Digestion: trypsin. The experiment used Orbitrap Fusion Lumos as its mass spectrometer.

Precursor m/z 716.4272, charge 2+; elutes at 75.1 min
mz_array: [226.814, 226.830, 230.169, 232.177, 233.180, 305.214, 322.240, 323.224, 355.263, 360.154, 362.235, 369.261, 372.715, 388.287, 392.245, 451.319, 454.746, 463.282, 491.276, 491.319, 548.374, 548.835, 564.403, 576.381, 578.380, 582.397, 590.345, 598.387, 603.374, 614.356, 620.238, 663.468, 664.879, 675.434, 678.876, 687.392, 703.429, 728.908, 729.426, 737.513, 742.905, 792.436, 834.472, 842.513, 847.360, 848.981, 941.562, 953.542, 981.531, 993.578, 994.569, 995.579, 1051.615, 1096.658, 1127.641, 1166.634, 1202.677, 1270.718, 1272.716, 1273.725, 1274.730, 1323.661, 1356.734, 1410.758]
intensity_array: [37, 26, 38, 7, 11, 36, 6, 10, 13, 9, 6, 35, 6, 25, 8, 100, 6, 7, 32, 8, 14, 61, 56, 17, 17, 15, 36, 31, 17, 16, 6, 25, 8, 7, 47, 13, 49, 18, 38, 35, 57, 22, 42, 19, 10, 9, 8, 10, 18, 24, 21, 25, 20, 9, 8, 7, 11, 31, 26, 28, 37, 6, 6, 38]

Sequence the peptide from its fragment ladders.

The precursor at m/z 716.4272 with charge 2+ has a neutral mass of 1430.840 Da.

y ladder, read from the C-terminal end, beginning with water plus a proton (19.018):
y1 451.319: +432.301 = K(+304.21)
y2 598.387: +147.068 = F
y3 729.426: +131.039 = M
y4 842.513: +113.087 = L/I
Beyond the last y ion, up to the whole peptide (MH+): 589.33 = a gap that could be E + R, after taking off the terminal +304.21

We read the b series from the N-terminus, starting from a proton (1.007):
b1 362.235: +361.228 = G with the terminal +304.21
b2 491.276: +129.041 = E
b3 590.345: +99.069 = V
b4 703.429: +113.084 = L/I
b5 834.472: +131.043 = M
b6 981.531: +147.059 = F
Interval from the last b ion to the full peptide (MH+ less H2O): 432.31 = K(+304.21)

It matches [+304.2071]-GEVLMFK[+304.2071], which is 1430.845 Da by calculation. The mass differences alone cannot distinguish L from I.

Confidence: 0.99
Annotation:
intact tag 305.21
b1 362.24
y1 451.32
a2 463.28
b2 491.28
b3 590.35
y2 598.39
a4 675.43
b4 703.43
y3 729.43
b5 834.47
y4 842.51
a6 953.54
b6 981.53